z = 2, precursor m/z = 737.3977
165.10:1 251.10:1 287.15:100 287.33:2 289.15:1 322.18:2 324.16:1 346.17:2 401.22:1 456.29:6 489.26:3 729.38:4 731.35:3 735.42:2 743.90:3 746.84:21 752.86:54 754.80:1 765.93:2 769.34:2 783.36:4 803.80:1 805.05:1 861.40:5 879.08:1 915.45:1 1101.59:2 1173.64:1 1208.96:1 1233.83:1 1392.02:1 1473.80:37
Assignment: VTTANQDVALSNIK [weak, 60%]
Peak annotations: {"prec": 1473.80, "y10": 1101.59}

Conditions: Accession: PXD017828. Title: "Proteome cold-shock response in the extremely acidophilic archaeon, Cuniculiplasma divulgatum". Sample origin: Cuniculiplasma divulgatum. The sample: strain: S5 (JCM 30642T); material: cells; medium: modified DSMZ medium 88. Protein cleavage by trypsin.